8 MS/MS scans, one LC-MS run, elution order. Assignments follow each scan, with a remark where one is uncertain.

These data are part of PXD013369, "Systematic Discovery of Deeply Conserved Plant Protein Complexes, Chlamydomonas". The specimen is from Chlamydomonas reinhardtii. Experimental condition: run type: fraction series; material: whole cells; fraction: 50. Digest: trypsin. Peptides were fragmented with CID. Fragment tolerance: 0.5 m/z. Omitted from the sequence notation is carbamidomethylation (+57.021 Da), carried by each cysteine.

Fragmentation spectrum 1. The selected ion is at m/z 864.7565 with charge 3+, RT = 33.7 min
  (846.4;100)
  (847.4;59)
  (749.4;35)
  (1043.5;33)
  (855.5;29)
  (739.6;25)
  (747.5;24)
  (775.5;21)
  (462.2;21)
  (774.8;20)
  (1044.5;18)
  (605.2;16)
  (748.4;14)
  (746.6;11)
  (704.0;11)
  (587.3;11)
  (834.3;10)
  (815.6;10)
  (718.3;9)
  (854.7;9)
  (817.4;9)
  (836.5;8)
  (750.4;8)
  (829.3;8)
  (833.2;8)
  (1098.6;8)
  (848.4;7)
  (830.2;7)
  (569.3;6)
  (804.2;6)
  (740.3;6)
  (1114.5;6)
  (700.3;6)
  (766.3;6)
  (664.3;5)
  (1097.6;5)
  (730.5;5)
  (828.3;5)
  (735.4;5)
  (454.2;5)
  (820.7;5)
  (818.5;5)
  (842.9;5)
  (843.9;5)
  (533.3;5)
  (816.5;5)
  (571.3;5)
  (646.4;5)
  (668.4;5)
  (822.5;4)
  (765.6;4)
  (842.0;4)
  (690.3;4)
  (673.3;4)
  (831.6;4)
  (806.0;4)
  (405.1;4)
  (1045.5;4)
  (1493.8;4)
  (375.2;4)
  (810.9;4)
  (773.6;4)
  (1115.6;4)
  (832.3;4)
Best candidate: GGAAAAGAGATHAASAAAAAAPEPGSGSLSGR as its M+1 isotope
Probability: 0.50
Next best: IARAGSSSTPDAAGDAGAGAAGVAIDFSK as its M+1 isotope [0.20]; KQMGTSPSPMLSRM(ox)SHRPPSAHR [0.05]
Peak assignments for the leading candidate: {"y27-H2O^3+": 749.4, "y11": 1043.5, "b20^2+": 739.6, "b21^2+": 774.8, "y11 isotope": 1044.5, "b19^2+": 704.0, "y9": 817.4, "y12": 1114.5, "y17^2+": 735.4, "y9 isotope": 818.5, "b18^2+": 668.4, "y12 isotope": 1115.6}

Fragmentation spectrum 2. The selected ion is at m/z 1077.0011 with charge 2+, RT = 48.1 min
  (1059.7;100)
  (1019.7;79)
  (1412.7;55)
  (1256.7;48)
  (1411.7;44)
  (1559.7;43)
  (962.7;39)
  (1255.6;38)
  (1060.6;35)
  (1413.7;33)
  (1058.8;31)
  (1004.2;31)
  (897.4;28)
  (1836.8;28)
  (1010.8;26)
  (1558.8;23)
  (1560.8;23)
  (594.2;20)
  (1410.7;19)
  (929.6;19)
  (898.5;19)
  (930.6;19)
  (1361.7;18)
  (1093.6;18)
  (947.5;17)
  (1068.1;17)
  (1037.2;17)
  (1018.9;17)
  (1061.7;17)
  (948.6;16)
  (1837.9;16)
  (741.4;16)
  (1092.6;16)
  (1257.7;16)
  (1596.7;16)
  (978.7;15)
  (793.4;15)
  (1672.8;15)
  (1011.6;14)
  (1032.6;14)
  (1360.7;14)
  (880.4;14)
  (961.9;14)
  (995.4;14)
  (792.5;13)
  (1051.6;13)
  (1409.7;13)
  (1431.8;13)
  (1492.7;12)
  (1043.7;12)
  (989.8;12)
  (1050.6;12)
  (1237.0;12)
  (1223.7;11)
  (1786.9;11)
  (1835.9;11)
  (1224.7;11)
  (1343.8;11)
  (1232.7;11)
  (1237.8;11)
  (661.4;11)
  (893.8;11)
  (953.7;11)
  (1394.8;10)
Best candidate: DNHNLFGVYYHMGTADGLK as its M+1 isotope
Probability: 0.98
Theoretical neutral mass: 2150.9844 Da; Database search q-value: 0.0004; Order not shown by the fragments: D1-L5, G7-V8, G13-D16, G17-K19
Peak assignments: {"y13": 1411.7, "y11": 1255.6, "b8": 897.4, "y14": 1558.8, "b5": 594.2, "y9": 929.6, "b8 isotope": 898.5, "b6": 741.4, "y10": 1092.6, "a9": 1032.6, "b11": 1360.7, "b8-NH3": 880.4, "y8": 792.5, "b10": 1223.7, "b16": 1835.9, "b10 isotope": 1224.7, "y7": 661.4}

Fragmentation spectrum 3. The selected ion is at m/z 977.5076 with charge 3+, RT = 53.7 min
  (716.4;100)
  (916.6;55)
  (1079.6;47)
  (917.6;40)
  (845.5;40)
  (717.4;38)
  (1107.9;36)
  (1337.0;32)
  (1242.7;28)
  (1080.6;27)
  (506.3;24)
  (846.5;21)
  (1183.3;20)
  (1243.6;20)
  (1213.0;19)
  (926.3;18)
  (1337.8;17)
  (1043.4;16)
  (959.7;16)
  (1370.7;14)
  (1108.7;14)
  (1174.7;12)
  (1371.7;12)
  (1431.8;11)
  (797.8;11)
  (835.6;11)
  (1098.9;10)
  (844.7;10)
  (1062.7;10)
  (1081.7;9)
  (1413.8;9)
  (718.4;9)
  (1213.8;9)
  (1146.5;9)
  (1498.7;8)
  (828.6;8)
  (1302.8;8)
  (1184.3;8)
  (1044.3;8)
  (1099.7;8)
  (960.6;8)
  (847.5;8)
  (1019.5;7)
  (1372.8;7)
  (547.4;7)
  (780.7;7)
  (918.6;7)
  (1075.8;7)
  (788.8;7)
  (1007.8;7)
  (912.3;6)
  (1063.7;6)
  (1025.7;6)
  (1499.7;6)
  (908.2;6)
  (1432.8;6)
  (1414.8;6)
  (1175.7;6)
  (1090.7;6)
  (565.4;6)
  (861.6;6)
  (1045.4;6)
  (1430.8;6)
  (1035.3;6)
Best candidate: EKPPLPAINEQTLQQYYAEPLPSFR as its M+1 isotope
Probability: 0.80
Peak assignments: {"y6": 716.4, "y8": 916.6, "y9": 1079.6, "y8 isotope": 917.6, "y7": 845.5, "y6 isotope": 717.4, "b19^2+": 1107.9, "y23^2+": 1337.0, "y10": 1242.7, "y9 isotope": 1080.6, "y4": 506.3, "y20^2+": 1183.3, "y10 isotope": 1243.6, "b21^2+": 1213.0, "b16^2+": 926.3, "b18^2+": 1043.4, "y11": 1370.7, "y11 isotope": 1371.7, "b13": 1431.8, "b15-H2O^2+": 835.6, "b15^2+": 844.7, "b13-H2O": 1413.8, "y12": 1498.7, "b9": 960.6, "b5-H2O": 547.4, "b14^2+": 780.7, "b17^2+": 1007.8, "y12 isotope": 1499.7, "b13 isotope": 1432.8, "b5": 565.4}

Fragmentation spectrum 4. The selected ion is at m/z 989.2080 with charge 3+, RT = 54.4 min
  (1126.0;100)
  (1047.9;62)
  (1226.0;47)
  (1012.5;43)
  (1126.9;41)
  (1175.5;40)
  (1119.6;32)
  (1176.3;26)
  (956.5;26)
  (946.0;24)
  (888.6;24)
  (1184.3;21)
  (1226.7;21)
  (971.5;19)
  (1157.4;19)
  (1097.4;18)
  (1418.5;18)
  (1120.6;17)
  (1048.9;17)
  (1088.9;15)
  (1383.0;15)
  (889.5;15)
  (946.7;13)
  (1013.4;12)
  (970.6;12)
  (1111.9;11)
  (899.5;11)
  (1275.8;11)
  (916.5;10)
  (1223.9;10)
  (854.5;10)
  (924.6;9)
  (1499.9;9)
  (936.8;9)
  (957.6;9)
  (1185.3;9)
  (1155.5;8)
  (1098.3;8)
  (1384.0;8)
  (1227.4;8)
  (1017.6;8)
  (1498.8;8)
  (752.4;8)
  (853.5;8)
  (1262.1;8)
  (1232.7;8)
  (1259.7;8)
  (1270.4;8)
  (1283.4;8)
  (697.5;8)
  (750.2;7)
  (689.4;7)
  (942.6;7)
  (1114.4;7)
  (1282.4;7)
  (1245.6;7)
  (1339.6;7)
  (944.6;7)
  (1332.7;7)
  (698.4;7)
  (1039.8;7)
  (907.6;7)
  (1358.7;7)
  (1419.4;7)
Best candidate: TVSNLTVGVAPEGLKPAAELEPQDFLIR as its M+1 isotope
Probability: 0.98
Theoretical neutral mass: 2963.5968 Da; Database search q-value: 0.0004; Order not shown by the fragments: T1-V2, S3-L5, P11-E12, G13-K15, P16-A18, E19-L20, P22-R28
Peak assignments: {"y21^2+": 1126.0, "y19^2+": 1047.9, "y23^2+": 1226.0, "y18^2+": 1012.5, "y22^2+": 1175.5, "y7": 888.6, "y20^2+": 1097.4, "y26^2+": 1383.0, "y7 isotope": 889.5, "y16^2+": 899.5, "b9-NH3": 854.5, "y13 isotope": 1499.9, "y8": 1017.6, "y13": 1498.8, "y10": 1259.7, "b7-H2O": 697.5, "y13^2+": 750.2, "b10": 942.6}

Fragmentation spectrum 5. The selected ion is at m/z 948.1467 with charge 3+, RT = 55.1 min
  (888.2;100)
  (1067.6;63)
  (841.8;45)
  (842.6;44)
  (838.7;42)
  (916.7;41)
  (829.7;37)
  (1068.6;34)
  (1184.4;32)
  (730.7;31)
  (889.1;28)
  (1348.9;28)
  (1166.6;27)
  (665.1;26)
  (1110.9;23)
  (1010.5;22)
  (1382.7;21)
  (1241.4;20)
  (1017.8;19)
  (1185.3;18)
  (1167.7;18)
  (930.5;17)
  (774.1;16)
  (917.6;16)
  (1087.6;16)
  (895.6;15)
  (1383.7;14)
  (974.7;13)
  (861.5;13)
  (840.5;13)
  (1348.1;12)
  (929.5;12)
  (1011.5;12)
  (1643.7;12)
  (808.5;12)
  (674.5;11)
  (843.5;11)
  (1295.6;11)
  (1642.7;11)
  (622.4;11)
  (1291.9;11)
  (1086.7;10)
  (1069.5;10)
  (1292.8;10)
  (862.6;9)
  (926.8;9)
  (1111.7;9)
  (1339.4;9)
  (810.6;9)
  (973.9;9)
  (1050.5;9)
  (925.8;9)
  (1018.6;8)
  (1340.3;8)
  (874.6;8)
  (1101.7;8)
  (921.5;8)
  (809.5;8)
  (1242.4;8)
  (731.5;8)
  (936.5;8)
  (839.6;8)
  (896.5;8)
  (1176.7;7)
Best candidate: HIQHMLTPSTSLISEVGDSWFNTLK as its M+1 isotope
Probability: 0.98
Theoretical neutral mass: 2840.4167 Da; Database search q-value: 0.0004; Order not shown by the fragments: H1-T7, P8-I13
Peak assignments: {"b16^2+": 888.2, "y9": 1067.6, "b15^2+": 838.7, "b17^2+": 916.7, "b15-H2O^2+": 829.7, "y9 isotope": 1068.6, "b21^2+": 1184.4, "b13^2+": 730.7, "y10": 1166.6, "b12-H2O^2+": 665.1, "b20^2+": 1110.9, "y8": 1010.5, "y12": 1382.7, "b22^2+": 1241.4, "b19^2+": 1017.8, "y10 isotope": 1167.7, "b14^2+": 774.1, "y7": 895.6, "y12 isotope": 1383.7, "b7": 861.5, "b24^2+": 1348.1, "y8 isotope": 1011.5, "y6": 808.5, "y11": 1295.6, "y5": 622.4, "b23^2+": 1291.9, "b24-H2O^2+": 1339.4, "y9-NH3": 1050.5, "b20-H2O^2+": 1101.7, "y7 isotope": 896.5}

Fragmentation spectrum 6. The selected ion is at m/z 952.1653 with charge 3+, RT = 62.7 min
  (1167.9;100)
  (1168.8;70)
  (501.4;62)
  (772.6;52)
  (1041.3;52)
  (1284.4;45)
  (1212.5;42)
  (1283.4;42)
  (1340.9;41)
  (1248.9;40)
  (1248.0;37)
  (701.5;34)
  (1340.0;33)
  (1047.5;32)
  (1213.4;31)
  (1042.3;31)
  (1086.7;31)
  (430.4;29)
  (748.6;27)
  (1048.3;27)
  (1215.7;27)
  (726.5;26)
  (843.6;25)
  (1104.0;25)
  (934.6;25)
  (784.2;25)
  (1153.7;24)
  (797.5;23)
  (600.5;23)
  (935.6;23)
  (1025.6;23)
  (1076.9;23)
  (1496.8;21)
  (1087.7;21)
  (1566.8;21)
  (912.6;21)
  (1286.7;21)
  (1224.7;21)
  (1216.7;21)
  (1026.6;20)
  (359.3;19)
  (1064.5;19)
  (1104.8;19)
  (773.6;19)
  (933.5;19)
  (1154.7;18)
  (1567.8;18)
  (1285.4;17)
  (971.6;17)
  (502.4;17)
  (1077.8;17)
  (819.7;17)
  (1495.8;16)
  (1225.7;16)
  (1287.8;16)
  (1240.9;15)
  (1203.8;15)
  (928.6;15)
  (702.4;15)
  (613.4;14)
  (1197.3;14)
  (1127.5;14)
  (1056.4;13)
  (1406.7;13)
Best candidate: AAAAEAQLADLQASLAAAEDQAATVAAALR as its M+2 isotope
Probability: 0.90
Next best: AAAAEAQLADLQASLAAAEDQ(deam)AATVAAALR as its M+1 isotope [0.05]
Theoretical neutral mass: 2851.4676 Da; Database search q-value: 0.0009; Order not shown by the fragments: A1-Q7, S14-A16
Peak assignments for the leading candidate: {"b25-H2O^2+": 1167.9, "y5": 501.4, "y8": 772.6, "b22^2+": 1041.3, "b26^2+": 1212.5, "b28^2+": 1283.4, "b27^2+": 1248.0, "y7": 701.5, "b29^2+": 1340.0, "y11": 1086.7, "y4": 430.4, "b16^2+": 748.6, "y12": 1215.7, "b8": 726.5, "y9": 843.6, "b17^2+": 784.2, "b12": 1153.7, "b9": 797.5, "y6": 600.5, "b11": 1025.6, "b23^2+": 1076.9, "y11 isotope": 1087.7, "b17": 1566.8, "b10": 912.6, "y13": 1286.7, "b13": 1224.7, "y12 isotope": 1216.7, "y3": 359.3, "y22^2+": 1064.5, "y8 isotope": 773.6, "b12 isotope": 1154.7, "b17 isotope": 1567.8, "y10": 971.6, "y5 isotope": 502.4, "b18^2+": 819.7, "b16": 1495.8, "b13 isotope": 1225.7, "y13 isotope": 1287.8, "y7 isotope": 702.4, "b7": 613.4, "b24^2+": 1127.5}

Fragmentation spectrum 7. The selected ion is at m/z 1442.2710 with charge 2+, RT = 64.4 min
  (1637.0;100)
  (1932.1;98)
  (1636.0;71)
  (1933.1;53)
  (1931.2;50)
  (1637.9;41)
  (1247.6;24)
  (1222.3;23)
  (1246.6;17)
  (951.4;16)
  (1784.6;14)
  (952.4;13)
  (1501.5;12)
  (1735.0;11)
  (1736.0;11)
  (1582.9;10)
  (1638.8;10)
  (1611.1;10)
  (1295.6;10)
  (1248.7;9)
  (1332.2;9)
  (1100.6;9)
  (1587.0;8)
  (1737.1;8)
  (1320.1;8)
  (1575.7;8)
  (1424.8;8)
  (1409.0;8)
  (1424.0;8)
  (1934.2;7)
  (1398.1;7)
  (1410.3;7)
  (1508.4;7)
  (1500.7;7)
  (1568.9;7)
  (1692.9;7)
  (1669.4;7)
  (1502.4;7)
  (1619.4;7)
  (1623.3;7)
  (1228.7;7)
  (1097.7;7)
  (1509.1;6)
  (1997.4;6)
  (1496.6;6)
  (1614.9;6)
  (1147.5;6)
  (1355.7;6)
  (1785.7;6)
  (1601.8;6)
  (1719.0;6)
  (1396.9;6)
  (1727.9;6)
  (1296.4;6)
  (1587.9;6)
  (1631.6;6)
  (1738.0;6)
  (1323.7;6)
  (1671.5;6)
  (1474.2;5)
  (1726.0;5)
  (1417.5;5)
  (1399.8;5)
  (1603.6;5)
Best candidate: YEFPGDEIPVVPGSALLALEALIENPK as its M+2 isotope
Probability: 0.75
Peak assignments: {"y16": 1636.0, "y19": 1931.2, "b11": 1246.6, "b8": 951.4, "y17": 1735.0, "y17 isotope": 1736.0, "y25^2+": 1295.6, "b11-H2O": 1228.7, "y10": 1097.7, "b10": 1147.5, "y12": 1323.7}

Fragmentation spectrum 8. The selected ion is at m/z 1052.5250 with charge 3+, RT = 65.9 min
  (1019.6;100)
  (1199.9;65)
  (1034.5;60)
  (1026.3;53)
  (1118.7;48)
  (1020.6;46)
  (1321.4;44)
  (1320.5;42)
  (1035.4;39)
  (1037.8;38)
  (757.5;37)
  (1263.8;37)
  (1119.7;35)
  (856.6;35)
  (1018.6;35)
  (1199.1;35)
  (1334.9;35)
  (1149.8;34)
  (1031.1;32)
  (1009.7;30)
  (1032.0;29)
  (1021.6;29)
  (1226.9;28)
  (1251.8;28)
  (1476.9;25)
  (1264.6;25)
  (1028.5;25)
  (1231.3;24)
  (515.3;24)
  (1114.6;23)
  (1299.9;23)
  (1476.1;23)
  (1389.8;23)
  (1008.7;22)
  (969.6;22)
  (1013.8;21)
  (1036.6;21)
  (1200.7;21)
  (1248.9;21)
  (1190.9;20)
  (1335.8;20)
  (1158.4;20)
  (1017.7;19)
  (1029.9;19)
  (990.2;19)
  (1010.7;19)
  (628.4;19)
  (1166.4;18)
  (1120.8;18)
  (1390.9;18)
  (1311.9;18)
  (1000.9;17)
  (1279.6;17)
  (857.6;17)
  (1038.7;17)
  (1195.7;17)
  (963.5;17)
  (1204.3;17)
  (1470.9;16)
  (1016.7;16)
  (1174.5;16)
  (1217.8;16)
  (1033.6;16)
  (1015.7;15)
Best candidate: VDGDVATVGISDHAQ(deam)GELGDVVYVELPDVGK as its M+1 isotope
Probability: 0.70
Next best: VDGDVATVGISDHAQGELGDVVYVELPDVGK as its M+2 isotope [0.20]
Peak assignments for the leading candidate: {"y23^2+ or b24^2+": 1199.9, "y10": 1118.7, "b26^2+": 1320.5, "y7": 757.5, "y10 isotope": 1119.7, "y8": 856.6, "y5": 515.3, "y21^2+": 1114.6, "y25^2+": 1299.9, "y13": 1389.8, "b20^2+": 969.6, "y19^2+": 1013.8, "b24-H2O^2+ or y23-H2O^2+": 1190.9, "y6": 628.4, "y13 isotope": 1390.9, "b26-H2O^2+": 1311.9, "y8 isotope": 857.6, "y29^2+": 1470.9, "y11": 1217.8}